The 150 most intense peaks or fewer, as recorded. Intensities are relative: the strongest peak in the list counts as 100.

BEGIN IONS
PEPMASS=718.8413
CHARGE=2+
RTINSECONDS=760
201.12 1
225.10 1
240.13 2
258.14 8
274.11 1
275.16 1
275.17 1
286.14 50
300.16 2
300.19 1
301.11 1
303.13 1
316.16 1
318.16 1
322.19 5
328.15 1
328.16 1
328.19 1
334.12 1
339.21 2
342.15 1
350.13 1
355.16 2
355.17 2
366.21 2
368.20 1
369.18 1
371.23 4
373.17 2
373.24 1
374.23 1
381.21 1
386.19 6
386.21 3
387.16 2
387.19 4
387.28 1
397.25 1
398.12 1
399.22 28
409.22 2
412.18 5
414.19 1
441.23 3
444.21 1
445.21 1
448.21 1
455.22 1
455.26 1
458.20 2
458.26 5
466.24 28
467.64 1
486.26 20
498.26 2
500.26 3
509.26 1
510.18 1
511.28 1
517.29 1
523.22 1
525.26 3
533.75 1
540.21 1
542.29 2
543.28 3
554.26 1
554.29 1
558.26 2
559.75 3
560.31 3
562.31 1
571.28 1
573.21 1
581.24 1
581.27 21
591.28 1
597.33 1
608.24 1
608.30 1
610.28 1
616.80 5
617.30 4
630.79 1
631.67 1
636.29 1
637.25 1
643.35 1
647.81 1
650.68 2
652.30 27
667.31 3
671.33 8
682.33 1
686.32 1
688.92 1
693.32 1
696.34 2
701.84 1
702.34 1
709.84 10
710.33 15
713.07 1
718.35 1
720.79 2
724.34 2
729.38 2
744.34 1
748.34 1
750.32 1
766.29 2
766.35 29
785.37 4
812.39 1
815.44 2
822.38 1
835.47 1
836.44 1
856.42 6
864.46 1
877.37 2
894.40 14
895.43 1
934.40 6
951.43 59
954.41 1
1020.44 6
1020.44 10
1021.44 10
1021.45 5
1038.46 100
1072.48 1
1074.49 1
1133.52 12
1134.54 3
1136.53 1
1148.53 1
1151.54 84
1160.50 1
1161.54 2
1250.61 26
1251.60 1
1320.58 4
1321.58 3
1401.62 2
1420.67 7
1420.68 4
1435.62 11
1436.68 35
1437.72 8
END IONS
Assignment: DAVLSGQNADGSFR (confidence 0.99)
Mods: none; Formula: C59H93N19O23; Theoretical neutral mass: 1435.6692 Da; Share of listed intensity explained: 75%; Bond coverage: 11 of 13; From protein: Terpene cyclase/mutase family protein (Amuc_1123, B2UR64); Residues: 443-456; Measured neutral mass: 1435.668 Da; Order taken from the database: D1-A2, F13-R14
Peak identities: y10 (1038.46); y11 (1151.54); y9 (951.43); b3 (286.14); prec (1436.68); y7 (766.35); b4 (399.22); y4 (466.24); y6 (652.30); y12 (1250.61); y5 (581.27); b5 (486.26); prec-NH3^2+ (710.33); y8 (894.40); y10-NH3 (1021.44); prec-H2O^2+ (709.84); y10-H2O (1020.44); a3 (258.14); b7 (671.33); y9-NH3 (934.40); b9 (856.42); a5 (458.26); y2 (322.19); y10-H2O isotope (1021.45); y12-H2O^2+ (616.80); b8 (785.37); a4 (371.23); b6 (543.28); b6-H2O (525.26); internal SGQN (387.16); y8-NH3 (877.37); y3 (409.22); internal LS (201.12); b10-NH3 (954.41); b4-H2O (381.21); y7-H2O (748.34)

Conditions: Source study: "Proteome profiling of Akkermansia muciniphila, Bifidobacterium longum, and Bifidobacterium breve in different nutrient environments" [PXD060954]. The sample originates from Akkermansia muciniphila ATCC BAA-835. Experimental condition: strain: ATCC BAA-835; treatment: monoculture; medium: BHI base medium; material: cell pellet; time: 24 h. Digestion: trypsin. Instrument = timsTOF Pro.